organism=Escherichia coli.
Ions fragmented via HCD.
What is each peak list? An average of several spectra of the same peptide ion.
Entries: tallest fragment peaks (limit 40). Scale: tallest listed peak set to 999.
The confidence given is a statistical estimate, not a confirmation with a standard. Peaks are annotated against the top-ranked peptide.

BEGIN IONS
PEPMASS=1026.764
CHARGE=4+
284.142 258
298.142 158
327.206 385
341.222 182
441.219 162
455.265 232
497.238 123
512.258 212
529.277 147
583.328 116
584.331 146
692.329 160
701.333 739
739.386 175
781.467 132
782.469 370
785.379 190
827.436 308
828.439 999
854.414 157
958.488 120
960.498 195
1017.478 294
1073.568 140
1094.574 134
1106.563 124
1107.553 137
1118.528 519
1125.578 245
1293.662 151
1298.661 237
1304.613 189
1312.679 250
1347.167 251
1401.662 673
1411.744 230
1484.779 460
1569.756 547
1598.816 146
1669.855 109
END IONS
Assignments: 441.219 y3; 512.258 y4; 739.386 y6; 854.414 y7; 1017.478 y8; 1118.528 y9; 1304.613 y10; 1401.662 y11; 701.333 y11^2+; 1569.756 y13; 785.379 y13^2+; 1347.167 y25^2+; 327.206 b3; 455.265 b4; 1094.574 b10; 1298.661 b12; 1411.744 b13; 692.329 y11-H2O^2+; 1484.779 b29-H2O^2+; 284.142 int PW; 298.142 int PAE; 341.222 int VLQ; 497.238 int PAEGAA
Best match: NVLQPIGWDAFGLPAEGAAVKNNTAPAPWTYDNIAYMK
Conf.: 90%
Molecular formula: C189H279N47O54S
Theoretical neutral mass: 4103.0251 Da
Matched intensity: 63%
Backbone bonds with an ion: 14 of 37
Stretches of unproven order: N1-L3, P5-A10, F11-G12, P14-A25, P26-A27, N33-I34, Y36-K38